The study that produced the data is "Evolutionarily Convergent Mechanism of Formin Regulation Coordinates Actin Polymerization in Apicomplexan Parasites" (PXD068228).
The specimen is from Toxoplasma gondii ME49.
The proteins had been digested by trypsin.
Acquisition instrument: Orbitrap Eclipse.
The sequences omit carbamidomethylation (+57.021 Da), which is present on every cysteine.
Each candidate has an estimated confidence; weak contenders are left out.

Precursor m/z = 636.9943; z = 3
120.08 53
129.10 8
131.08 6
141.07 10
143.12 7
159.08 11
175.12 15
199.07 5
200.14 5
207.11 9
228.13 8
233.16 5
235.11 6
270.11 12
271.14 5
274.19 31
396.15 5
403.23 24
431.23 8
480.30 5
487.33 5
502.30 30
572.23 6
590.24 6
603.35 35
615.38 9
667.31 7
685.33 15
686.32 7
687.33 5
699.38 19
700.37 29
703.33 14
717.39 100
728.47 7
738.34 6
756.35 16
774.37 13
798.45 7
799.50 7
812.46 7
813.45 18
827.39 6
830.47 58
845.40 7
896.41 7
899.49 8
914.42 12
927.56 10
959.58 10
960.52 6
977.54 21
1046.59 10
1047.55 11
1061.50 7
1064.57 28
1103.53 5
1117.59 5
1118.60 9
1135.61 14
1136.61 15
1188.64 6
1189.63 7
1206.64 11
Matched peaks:
mz,ion
175.12,y1+ +R
274.19,y2+ +V
403.23,y3+ +E
502.30,y4+ +V
603.35,y5+ +T
717.39,y6+ +N
830.47,y7+ +L
977.54,y8+ +F
1064.57,y9+ +S
1135.61,y10+ +A
1206.64,y11+ +A
159.08,b2+ +AS
590.24,b7+
703.33,b8+ +L
774.37,b9+ +A
845.40,b10+ +A
699.38,y6-H2O+
700.37,y6-NH3+
812.46,y7-H2O+
813.45,y7-NH3+
960.52,y8-NH3+
1047.55,y9-NH3+
1117.59,y10-H2O+
1188.64,y11-H2O+
1189.63,y11-NH3+
141.07,b2-H2O+
270.11,b3-H2O+
572.23,b7-H2O+
756.35,b9-H2O+
827.39,b10-H2O+
914.42,b11-H2O+
1061.50,b12-H2O+
131.08,a2+
200.14,int. LN-CO
207.11,int. SF-CO
228.13,int. LN
235.11,int. SF
120.08,imm(F)
1136.61,y10+ isotope
Suggested sequence: ASETGSGLAASFLNTVEVR
Match confidence: 99%
Mods: none | Molecular formula: C81H133N23O30 | Calculated monoisotopic mass: 1907.9589 Da | From protein: Dense granule protein GRA12 (GRA12, S8GHD8) | Taxon: Toxoplasma gondii | Observed mass: 1907.961 Da | Order not fixed by the main ion series: A1-S2, E3-G7